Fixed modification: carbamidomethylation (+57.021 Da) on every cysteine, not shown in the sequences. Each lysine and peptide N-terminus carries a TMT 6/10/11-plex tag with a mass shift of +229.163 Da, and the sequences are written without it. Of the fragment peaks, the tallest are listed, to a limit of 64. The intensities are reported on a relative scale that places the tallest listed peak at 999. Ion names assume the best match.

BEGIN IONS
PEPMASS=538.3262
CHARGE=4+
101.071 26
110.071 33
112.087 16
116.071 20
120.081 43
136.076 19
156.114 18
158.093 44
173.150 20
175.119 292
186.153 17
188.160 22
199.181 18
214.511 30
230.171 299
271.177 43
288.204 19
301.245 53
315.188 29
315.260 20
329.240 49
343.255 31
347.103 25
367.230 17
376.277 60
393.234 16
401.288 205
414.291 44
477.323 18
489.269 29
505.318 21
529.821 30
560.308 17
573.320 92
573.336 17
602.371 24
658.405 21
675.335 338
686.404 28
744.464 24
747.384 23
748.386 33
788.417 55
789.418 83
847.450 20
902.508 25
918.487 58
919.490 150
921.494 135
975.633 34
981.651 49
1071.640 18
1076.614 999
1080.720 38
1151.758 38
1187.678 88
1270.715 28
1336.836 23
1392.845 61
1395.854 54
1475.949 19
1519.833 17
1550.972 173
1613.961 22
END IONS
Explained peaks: 101.07 -> immonium Q; 120.08 -> immonium F; 230.17 -> whole tag; 376.28 -> y1; 477.32 -> y2; 573.32 -> b4; 658.41 -> a5; 686.40 -> b5; 981.65 -> y4; 1080.72 -> y5; 1151.76 -> y6; 1336.84 -> y8
Proposed sequence: QGTGLQGQAVFKTK
Est. probability: 0.90
Lower-ranked matches: none found
Mods: only the fixed ones; Elemental formula: C88[13C]12H167N22[15N]3O26; Theoretical neutral mass: 2149.2828 Da; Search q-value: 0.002; From protein: RNA polymerase-associated protein LEO1 (LEO1, Q8WVC0); Location: 475-488; Organism: Homo sapiens; Precursor neutral mass: 2149.276 Da

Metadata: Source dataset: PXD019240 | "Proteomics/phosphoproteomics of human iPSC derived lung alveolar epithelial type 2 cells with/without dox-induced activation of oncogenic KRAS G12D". Sample from Homo sapiens. Conditions of this sample: strain: iPSC line with NKX2-1 GFP and SFTPC tdTomato reporters; material: iPSC-derived alveolar epithelial type 2 cells; genotype: doxycycline-inducible KRAS G12D in AAVS1; extract: whole proteome; tmt mix: doxycycline vs vehicle. Digestion of the proteins employed trypsin. Data acquired on Q Exactive HF-X. The software merged each recognised isotope cluster into one peak at charge 1.